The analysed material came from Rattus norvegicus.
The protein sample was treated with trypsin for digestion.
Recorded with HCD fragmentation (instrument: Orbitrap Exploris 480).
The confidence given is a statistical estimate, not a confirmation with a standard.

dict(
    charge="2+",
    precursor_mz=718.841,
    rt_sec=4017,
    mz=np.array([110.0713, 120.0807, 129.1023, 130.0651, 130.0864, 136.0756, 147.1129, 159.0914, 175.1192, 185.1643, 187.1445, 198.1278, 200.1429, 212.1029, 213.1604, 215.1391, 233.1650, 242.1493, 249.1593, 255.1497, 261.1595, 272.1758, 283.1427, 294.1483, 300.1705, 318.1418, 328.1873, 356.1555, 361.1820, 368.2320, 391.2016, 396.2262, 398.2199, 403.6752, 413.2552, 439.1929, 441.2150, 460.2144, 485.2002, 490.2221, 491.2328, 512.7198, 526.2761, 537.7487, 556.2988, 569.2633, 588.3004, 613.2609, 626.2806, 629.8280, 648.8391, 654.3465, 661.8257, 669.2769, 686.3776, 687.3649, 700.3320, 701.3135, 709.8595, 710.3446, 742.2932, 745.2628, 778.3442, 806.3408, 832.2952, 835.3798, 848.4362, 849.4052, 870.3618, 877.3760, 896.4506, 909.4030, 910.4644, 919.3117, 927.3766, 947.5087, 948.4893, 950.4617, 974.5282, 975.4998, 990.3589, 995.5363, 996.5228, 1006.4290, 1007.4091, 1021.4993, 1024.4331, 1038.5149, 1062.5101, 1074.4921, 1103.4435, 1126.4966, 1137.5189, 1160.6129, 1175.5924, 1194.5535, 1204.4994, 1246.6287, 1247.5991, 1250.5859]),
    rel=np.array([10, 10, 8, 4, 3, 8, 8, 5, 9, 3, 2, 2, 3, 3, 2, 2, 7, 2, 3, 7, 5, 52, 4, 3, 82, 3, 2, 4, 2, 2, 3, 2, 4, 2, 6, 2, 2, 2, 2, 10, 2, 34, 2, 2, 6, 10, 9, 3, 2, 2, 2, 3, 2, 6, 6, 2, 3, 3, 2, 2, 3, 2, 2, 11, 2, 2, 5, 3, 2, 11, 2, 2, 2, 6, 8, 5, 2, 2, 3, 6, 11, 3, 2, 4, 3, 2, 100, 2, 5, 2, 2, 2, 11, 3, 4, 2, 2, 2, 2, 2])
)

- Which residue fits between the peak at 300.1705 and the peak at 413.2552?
  gap=113.0847; residue=leucine or isoleucine (L/I); residue mass=113.0841

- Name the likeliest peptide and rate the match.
  WLIPGQEQEHAE - 99%

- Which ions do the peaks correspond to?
    110.07 immonium H
  159.09 immonium W
  272.18 a2
  283.14 internal-PGQ
  300.17 b2
  356.16 y3
  396.23 internal-IPGQ
  413.26 b3
  485.20 y4
  512.72 y9^2+
  569.26 y10^2+
  613.26 y5
  742.29 y6
  870.36 y7
  927.38 y8
  1006.43 y9-18
  1007.41 y9-17
  1024.43 y9
  1137.52 y10
  1250.59 y11
Probable co-eluting peptide: FSTIASSYEEC(+45.99)R, charge 2, m/z 719.80; its peaks: y1 175.12, y5 745.26, y6 832.30, y8 990.36, y9 1103.44, y10 1204.50